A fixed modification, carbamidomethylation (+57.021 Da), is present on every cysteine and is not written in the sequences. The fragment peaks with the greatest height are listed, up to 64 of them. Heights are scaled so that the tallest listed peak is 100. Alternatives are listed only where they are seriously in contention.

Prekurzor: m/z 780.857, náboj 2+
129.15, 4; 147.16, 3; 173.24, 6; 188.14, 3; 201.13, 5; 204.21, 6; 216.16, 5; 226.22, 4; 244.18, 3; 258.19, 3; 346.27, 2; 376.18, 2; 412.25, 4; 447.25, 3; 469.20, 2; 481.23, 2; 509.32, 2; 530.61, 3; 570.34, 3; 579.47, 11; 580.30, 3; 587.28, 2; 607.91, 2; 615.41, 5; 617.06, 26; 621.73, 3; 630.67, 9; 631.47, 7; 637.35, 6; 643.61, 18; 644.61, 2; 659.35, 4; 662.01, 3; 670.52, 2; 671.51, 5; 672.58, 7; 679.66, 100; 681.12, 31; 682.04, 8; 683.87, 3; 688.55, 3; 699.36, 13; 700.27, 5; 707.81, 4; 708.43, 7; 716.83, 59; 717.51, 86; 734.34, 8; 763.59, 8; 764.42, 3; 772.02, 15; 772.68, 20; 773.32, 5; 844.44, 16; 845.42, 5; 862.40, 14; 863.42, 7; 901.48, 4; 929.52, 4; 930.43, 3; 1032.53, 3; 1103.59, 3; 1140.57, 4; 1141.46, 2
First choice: unidentified
Neutral mass: 1559.699 Da

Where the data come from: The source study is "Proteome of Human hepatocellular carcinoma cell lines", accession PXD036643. In terms of species, the sample is from Homo sapiens. Sample conditions: run type: fraction series; strain: HCCLM3; material: cultured cells; health: hepatocellular carcinoma; medium: DMEM with 10% fetal bovine serum; extract: whole-cell lysate tryptic peptides, high-pH reversed-phase fractionated; fraction: 1. The digestion used trypsin. MS/MS on Q Exactive HF, fragmentation by HCD. The fragment scans are low resolution (about ±0.5 m/z).